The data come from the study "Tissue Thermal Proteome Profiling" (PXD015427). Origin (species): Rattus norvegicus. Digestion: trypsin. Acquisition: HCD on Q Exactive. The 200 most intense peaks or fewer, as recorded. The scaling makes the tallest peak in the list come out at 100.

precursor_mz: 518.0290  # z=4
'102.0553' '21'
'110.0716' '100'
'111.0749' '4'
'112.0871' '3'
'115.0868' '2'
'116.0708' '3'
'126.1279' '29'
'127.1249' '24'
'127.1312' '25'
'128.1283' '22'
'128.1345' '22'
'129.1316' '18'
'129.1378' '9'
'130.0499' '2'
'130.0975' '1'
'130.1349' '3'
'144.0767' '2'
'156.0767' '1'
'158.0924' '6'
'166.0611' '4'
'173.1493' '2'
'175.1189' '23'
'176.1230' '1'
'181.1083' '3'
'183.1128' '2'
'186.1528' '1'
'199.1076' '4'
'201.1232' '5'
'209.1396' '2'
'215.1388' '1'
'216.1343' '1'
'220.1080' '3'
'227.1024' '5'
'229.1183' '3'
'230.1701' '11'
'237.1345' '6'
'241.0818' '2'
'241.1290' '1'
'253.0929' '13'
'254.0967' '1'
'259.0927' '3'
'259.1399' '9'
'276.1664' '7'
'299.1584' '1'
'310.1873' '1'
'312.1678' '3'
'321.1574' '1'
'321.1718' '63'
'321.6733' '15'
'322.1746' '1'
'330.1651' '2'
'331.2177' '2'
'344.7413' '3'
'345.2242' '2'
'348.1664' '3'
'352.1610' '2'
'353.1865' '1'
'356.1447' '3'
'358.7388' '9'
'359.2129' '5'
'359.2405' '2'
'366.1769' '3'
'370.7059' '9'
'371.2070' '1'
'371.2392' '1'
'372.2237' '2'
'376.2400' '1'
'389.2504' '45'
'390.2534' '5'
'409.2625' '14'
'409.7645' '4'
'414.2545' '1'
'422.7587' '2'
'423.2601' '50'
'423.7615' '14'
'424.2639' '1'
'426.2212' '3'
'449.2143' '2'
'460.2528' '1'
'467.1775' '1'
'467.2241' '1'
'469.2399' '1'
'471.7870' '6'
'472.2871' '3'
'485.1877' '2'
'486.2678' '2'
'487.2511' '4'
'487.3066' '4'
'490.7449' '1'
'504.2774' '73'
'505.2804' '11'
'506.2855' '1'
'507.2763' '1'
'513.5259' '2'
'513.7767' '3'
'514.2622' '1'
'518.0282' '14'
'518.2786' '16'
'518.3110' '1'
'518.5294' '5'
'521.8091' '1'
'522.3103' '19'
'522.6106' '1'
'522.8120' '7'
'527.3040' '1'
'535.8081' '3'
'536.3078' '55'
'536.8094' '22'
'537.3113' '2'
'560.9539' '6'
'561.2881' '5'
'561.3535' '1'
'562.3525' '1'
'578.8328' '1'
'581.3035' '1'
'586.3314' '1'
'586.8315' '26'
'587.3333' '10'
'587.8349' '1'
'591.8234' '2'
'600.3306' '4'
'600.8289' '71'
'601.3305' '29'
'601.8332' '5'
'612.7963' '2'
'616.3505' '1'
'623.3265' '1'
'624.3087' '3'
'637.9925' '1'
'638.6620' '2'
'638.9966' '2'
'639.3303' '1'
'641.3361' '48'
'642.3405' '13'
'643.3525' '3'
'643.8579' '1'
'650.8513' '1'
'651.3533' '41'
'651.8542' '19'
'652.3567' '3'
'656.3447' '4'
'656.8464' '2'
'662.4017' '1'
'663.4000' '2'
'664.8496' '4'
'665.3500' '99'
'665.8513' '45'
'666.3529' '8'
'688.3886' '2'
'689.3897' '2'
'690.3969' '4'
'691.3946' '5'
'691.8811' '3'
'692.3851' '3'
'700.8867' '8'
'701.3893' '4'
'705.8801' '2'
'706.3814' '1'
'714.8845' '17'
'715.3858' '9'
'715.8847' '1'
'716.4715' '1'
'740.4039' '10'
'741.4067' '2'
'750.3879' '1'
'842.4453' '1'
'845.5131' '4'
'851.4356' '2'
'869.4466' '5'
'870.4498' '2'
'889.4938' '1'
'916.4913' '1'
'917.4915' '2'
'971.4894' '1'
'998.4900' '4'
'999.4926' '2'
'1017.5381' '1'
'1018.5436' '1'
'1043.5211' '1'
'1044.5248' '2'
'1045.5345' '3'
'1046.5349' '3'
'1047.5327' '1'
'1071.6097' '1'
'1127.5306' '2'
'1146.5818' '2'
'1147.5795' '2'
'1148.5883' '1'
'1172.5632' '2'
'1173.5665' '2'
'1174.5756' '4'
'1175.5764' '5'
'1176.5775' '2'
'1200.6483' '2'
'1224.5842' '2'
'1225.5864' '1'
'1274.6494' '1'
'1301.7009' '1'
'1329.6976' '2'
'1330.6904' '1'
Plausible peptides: {"[TMT6plex]-EK[TMT6plex]EPEEEVHDLTR": "99%"}
Modifications: a TMT 6/10/11-plex tag on the N-terminus and a TMT 6/10/11-plex tag on K2 | Mass error: +1.3 ppm | Backbone bonds with an ion: 12 of 12 | From protein: FERM domain containing kindlin 3 (Fermt3, B2GVB9) | Residues: 154-166 | Precursor neutral mass: 2068.087 Da
Assignments:
mz,ion
175.1189,y1
276.1664,y2
389.2504,y3
504.2774,y4
641.3361,y5
321.1718,y5++
740.4039,y6
370.7059,y6++
869.4466,y7
998.4900,y8
1127.5306,y9
1224.5842,y10
612.7963,y10++
359.2129,b1
716.4715,b2
358.7388,b2++
845.5131,b3
423.2601,b3++
471.7870,b4++
1071.6097,b5
536.3078,b5++
1200.6483,b6
600.8289,b6++
1329.6976,b7
665.3500,b7++
714.8845,b8++
522.6106,b9+++
560.9539,b10+++
158.0924,y1-NH3
259.1399,y2-NH3
371.2392,y3-H2O
372.2237,y3-NH3
486.2678,y4-H2O
487.2511,y4-NH3
623.3265,y5-H2O
624.3087,y5-NH3
312.1678,y5-H2O++
851.4356,y7-H2O
426.2212,y7-H2O++
490.7449,y8-H2O++
414.2545,b3-H2O++
527.3040,b5-H2O++
591.8234,b6-H2O++
656.3447,b7-H2O++
705.8801,b8-H2O++
331.2177,a1
1301.7009,a7
513.5259,parent-H2O++++
513.7767,parent-NH3++++
518.0282,parent++++
199.1076,internal EP-CO
201.1232,internal EV-CO
209.1396,internal VH-CO
215.1388,internal LT
227.1024,internal EP
229.1183,internal EV
237.1345,internal VH
241.0818,internal EE-H2O
253.0929,internal HD
259.0927,internal EE
330.1651,internal DLT
348.1664,internal EVH-H2O
352.1610,internal VHD
356.1447,internal EPE
366.1769,internal EVH
467.2241,internal HDLT
485.1877,internal EPEE
487.3066,internal K[TMT6plex]E
102.0553,imm(E)
110.0716,imm(H)
112.0871,imm(R-NH3)
230.1701,intact tag
126.1279,tag reporter
127.1249,tag reporter
127.1312,tag reporter
128.1283,tag reporter
128.1345,tag reporter
129.1316,tag reporter
129.1378,tag reporter
130.1349,tag reporter
111.0749,imm(H) isotope
176.1230,y1 isotope
254.0967,internal HD isotope
321.6733,y5++ isotope
322.1746,y5++ 2nd isotope
359.2405,b2++ isotope
371.2070,y6++ isotope
390.2534,y3 isotope
423.7615,b3++ isotope
424.2639,b3++ 2nd isotope
472.2871,b4++ isotope
505.2804,y4 isotope
506.2855,y4 2nd isotope
518.2786,parent++++ isotope
518.5294,parent++++ 2nd isotope
536.8094,b5++ isotope
537.3113,b5++ 2nd isotope
561.2881,b10+++ isotope
601.3305,b6++ isotope
601.8332,b6++ 2nd isotope
642.3405,y5 isotope
656.8464,b7-H2O++ isotope
665.8513,b7++ isotope
666.3529,b7++ 2nd isotope
706.3814,b8-H2O++ isotope
715.3858,b8++ isotope
715.8847,b8++ 2nd isotope
741.4067,y6 isotope
870.4498,y7 isotope
999.4926,y8 isotope
1225.5864,y10 isotope
1330.6904,b7 isotope